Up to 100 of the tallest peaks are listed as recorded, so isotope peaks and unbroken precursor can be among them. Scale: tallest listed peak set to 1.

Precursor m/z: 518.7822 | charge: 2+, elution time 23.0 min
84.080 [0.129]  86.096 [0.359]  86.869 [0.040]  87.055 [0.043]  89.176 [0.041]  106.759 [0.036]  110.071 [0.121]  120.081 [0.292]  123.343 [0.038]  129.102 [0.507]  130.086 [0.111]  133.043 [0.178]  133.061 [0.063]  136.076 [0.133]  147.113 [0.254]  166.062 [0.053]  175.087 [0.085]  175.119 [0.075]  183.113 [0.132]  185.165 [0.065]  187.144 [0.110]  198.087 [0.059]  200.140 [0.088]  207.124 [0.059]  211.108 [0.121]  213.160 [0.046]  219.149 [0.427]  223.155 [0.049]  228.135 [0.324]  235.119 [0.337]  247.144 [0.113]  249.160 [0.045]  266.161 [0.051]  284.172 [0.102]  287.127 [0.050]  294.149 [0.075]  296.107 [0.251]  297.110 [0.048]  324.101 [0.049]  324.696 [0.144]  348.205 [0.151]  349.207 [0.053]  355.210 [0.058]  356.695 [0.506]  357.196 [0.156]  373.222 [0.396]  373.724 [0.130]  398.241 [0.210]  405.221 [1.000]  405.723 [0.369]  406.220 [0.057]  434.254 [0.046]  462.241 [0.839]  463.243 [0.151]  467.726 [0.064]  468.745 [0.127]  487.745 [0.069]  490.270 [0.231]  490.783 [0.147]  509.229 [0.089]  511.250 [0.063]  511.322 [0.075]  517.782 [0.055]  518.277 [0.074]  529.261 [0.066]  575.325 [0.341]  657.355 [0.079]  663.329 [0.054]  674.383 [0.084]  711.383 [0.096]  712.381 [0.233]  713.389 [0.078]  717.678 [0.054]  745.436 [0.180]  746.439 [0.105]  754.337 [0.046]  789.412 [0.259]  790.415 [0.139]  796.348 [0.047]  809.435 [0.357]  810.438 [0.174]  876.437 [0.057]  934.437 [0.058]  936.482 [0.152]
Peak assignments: y7++ at 405.221, y1-H2O+ at 129.102, y6++ at 356.695, y7-CH4SO++ at 373.222, y7++ 13C at 405.723, imm. L/I at 86.096, y7+ at 809.435, int PH at 235.119, b2+ at 228.135, y1+ at 147.113, y6+ at 712.381, y4-CH4SO+ at 398.241, y7-CH4SO+ at 745.436, y7+ 13C at 810.438, y6++ 13C at 357.196, int PHI at 348.205, y6-CH4SO++ at 324.696, y7-CH4SO++ 13C at 373.724, imm. K-NH3 at 84.080, b2-NH3+ at 211.108, imm. H at 110.071, y1-NH3+ at 130.086, y7-CH4SO+ 13C at 746.439, a2+ at 200.140, y6+ 13C at 713.389, y5-CH4SO+ at 511.322, y2+ at 294.149, int PH-CO at 207.124, int PHIPAM[+15.9949] at 663.329, int PHI 13C at 349.207, imm. N at 87.055
Top hit: INPHIPAM[+15.9949]K - 0.99
Calculated mass: 1035.5535 Da
Precursor error: -3.6 ppm
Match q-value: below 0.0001
Protein's organism: Prevotella intermedia
Observed mass: 1035.550 Da
Residues the ladder does not order: I1-N2, H4-A7

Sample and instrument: In terms of species, the sample is from Prevotella intermedia ATCC 25611 = DSM 20706. Sample details: strain: ATCC 25611. Protease: trypsin. Source instrument: Orbitrap Fusion Lumos.